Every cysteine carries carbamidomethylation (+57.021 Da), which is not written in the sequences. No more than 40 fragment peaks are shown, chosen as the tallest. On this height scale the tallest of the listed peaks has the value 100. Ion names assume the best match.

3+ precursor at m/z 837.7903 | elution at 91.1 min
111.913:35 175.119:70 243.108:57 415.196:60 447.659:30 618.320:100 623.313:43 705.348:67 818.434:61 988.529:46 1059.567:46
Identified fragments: y1+ (175.12); y6+ (618.32); y7+ (705.35); y8+ (818.43); y10+ (988.53); y11+ (1059.57); b3+ (243.11); b7-NH3+ (623.31)
Ranking:
#1 GANLGNILTGTAVGAAAAAVISGLTGDR, probability 90%
Chemical formula: C106H183N33O37; Calculated monoisotopic mass: 2510.3453 Da; Error: +1.5 ppm; Bonds covered: 7 of 27; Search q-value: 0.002; Source protein: SLH domain-containing protein (sek0027, Q8GMR4); Residues: 338-365; Order taken from the database: G1-N3, L4-A17, A19-V20, G23-D27

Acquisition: The sample was prepared from Synechococcus elongatus PCC 7942 = FACHB-805. Sample details: strain: PCC 7942; material: isolated thylakoid membranes; genotype: wild type; medium: BG11; treatment: growth light (40 µmol photons m-2 s-1); time: 14 days. Enzyme used for proteolysis: trypsin. Tandem mass spectra were obtained on Q Exactive.